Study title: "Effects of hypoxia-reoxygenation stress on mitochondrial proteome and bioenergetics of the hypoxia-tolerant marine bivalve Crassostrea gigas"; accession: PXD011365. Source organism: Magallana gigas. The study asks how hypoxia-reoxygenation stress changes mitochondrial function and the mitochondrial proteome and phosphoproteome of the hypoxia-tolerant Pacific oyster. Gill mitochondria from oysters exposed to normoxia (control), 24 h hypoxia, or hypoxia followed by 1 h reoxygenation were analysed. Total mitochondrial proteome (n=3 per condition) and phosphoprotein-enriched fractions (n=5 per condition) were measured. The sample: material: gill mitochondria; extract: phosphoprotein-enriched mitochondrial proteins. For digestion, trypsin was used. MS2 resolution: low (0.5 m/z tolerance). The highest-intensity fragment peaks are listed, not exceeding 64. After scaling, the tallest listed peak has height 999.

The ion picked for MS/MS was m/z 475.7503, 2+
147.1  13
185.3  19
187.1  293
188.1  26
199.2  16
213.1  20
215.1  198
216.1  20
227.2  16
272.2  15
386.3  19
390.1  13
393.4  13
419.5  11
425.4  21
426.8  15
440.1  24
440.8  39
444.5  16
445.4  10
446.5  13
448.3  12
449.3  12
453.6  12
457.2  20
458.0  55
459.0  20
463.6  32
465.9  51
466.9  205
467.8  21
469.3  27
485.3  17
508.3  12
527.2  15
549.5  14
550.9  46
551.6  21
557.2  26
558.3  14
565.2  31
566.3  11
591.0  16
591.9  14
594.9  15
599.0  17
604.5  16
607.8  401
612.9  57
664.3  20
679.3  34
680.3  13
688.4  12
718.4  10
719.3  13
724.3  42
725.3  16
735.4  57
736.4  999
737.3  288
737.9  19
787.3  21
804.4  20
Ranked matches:
1. TLGNGDFVK | near certain
Theoretical neutral mass: 949.4869 Da; Precursor error: -0.9 ppm; Intensity explained: 59%; Bonds covered: 4 of 8; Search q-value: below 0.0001; Precursor neutral mass: 949.486 Da; Stretches of unproven order: T1-L2, G5-V8
Labelled peaks:
147.1  13 <?>
185.3  19 <?>
187.1  293 <a2>
188.1  26 <?>
199.2  16 <?>
213.1  20 <?>
215.1  198 <b2>
216.1  20 <?>
227.2  16 <?>
272.2  15 <?>
386.3  19 <?>
390.1  13 <?>
393.4  13 <?>
419.5  11 <?>
425.4  21 <?>
426.8  15 <?>
440.1  24 <?>
440.8  39 <?>
444.5  16 <?>
445.4  10 <?>
446.5  13 <?>
448.3  12 <?>
449.3  12 <?>
453.6  12 <?>
457.2  20 <?>
458.0  55 <?>
459.0  20 <?>
463.6  32 <?>
465.9  51 <?>
466.9  205 <prec-H2O^2>
467.8  21 <?>
469.3  27 <?>
485.3  17 <?>
508.3  12 <?>
527.2  15 <?>
549.5  14 <?>
550.9  46 <?>
551.6  21 <?>
557.2  26 <?>
558.3  14 <?>
565.2  31 <y5>
566.3  11 <y5+i>
591.0  16 <?>
591.9  14 <?>
594.9  15 <?>
599.0  17 <?>
604.5  16 <?>
607.8  401 <?>
612.9  57 <?>
664.3  20 <?>
679.3  34 <y6>
680.3  13 <y6+i>
688.4  12 <?>
718.4  10 <?>
719.3  13 <?>
724.3  42 <?>
725.3  16 <?>
735.4  57 <?>
736.4  999 <y7>
737.3  288 <y7+i>
737.9  19 <?>
787.3  21 <b8-NH3>
804.4  20 <b8>